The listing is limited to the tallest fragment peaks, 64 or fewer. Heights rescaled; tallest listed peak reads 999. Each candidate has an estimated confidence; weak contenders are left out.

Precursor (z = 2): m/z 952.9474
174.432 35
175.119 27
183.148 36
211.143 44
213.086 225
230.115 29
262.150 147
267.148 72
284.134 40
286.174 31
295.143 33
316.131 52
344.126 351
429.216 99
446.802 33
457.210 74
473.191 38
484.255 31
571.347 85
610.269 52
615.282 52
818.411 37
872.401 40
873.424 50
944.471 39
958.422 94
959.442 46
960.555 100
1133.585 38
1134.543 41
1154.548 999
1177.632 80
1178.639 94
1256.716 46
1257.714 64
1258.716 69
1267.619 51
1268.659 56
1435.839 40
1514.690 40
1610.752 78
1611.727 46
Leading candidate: FFPDMIPVSSIYMDSR
Conf.: 90%
Other candidates: none close
Elemental formula: C87H129N19O25S2
Precursor error: -2.4 ppm
Matched intensity: 58%
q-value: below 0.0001
Organism: Homo sapiens
Fragment matches:
175.119,y1
183.148,int IP-CO
211.143,int IP
213.086,int PD
262.150,y2
267.148,a2
295.143,b2
344.126,int PDM
457.210,int PDMI
958.422,y8
1154.548,y10
1610.752,y14

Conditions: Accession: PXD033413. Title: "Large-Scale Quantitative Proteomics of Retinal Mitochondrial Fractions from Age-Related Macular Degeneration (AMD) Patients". The specimen is from Homo sapiens. Sample conditions: material: retinal pigment epithelium, organelle-enriched fraction; clinical group: early AMD (Minnesota Grading System stage 2). The sample was digested using trypsin. Spectrometer: Orbitrap Fusion Lumos.